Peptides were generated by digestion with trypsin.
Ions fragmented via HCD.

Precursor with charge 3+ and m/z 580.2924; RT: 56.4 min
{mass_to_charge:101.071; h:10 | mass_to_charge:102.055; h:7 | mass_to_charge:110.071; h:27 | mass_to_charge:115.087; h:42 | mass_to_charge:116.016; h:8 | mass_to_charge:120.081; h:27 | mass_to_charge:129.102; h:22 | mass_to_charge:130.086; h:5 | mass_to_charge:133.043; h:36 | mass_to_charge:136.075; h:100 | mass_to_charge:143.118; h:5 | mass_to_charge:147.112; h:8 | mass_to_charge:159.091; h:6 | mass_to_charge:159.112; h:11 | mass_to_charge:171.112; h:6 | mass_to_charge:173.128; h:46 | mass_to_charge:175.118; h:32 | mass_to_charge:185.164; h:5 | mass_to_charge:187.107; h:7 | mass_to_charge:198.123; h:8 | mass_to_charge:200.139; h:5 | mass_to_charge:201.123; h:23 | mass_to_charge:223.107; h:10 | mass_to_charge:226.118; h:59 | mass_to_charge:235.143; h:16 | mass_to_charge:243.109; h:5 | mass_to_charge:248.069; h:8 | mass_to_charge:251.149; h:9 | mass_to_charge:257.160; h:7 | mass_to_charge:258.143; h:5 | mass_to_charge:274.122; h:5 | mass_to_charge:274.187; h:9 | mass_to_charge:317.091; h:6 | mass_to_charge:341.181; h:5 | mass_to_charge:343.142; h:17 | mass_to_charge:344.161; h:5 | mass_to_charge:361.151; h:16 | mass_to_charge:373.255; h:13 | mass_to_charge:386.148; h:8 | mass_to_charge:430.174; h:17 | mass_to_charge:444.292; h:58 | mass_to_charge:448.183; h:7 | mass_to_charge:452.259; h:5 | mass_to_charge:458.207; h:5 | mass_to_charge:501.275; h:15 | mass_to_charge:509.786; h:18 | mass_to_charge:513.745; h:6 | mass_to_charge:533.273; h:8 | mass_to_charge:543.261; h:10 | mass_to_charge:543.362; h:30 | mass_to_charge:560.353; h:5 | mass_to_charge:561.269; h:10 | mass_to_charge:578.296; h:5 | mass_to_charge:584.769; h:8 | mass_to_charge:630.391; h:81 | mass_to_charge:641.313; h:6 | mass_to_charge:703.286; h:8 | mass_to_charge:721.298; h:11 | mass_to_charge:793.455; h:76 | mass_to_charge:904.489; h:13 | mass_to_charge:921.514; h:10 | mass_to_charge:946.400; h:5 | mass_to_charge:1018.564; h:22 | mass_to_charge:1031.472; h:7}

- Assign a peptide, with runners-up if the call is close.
  LSC[Carbamidomethyl]SLC[Carbamidomethyl]PQYSVAVVR (0.99)

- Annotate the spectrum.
  101.071,Q immonium
133.043,C(cam) immonium
136.075,Y immonium
143.118,int. VA-CO
159.112,int. SV-CO
171.112,int. VA
173.128,a2
175.118,y1
187.107,int. SV
198.123,int. PQ-CO
201.123,b2
226.118,int. PQ
248.069,int. SC[Carbamidomethyl]
257.160,y2-NH3
258.143,int. SVA
274.122,int. LC[Carbamidomethyl]
274.187,y2
343.142,b3-H2O
361.151,b3
373.255,y3
386.148,int. C[Carbamidomethyl]PQ
430.174,b4-H2O
444.292,y4
448.183,b4
452.259,y8-H2O²⁺
458.207,int. SLC[Carbamidomethyl]P
501.275,y9-NH3²⁺
509.786,y9²⁺
533.273,a5
543.261,b5-H2O
543.362,y5
561.269,b5
630.391,y6
703.286,b6-H2O
721.298,b6
793.455,y7
904.489,y8-NH3
921.514,y8
1018.564,y9

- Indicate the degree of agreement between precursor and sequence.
  The theoretical m/z is 580.2920, which gives an error of +0.7 ppm.

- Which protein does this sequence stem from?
  Radial spoke head protein 6 homolog A (RSPH6A, Q9H0K4), residues 611 to 625.

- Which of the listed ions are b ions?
  b2, b3, b4, b5 and b6.